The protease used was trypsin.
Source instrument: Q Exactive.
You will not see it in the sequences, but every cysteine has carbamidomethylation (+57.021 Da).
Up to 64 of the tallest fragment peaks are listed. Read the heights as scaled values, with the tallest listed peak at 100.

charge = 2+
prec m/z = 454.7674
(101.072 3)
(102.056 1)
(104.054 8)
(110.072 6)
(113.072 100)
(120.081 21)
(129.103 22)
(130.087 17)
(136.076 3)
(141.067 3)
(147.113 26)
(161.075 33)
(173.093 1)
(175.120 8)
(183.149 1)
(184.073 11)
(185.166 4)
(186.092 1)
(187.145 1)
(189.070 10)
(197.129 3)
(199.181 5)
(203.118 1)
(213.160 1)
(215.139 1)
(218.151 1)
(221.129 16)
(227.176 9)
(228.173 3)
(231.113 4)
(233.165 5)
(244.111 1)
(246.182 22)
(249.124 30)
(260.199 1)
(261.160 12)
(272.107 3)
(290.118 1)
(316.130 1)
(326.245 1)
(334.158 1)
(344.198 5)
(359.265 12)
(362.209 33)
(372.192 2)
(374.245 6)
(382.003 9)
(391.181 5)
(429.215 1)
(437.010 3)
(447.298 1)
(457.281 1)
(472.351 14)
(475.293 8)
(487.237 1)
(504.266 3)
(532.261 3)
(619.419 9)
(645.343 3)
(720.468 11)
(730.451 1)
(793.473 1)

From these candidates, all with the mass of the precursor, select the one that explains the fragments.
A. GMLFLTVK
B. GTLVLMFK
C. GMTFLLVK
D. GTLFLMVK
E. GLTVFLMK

C fits best.

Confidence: 99%
Fragment assignments:
* 362.21 = internal TFL
* 161.08 = a2
* 147.11 = y1
* 246.18 = y2
* 129.10 = y1-H2O
* 120.08 = immonium F
* 130.09 = y1-NH3
* 472.35 = y4
* 359.27 = y3
* 720.47 = y6
* 189.07 = b2
* 619.42 = y5
* 475.29 = internal TFLL
* 104.05 = immonium M
* 374.25 = internal FLL
* 344.20 = internal TFL-H2O
* 272.11 = b3-H2O
* 532.26 = b5-H2O
* 228.17 = y2-H2O
* 645.34 = b6-H2O
* 326.25 = internal LLV
* 290.12 = b3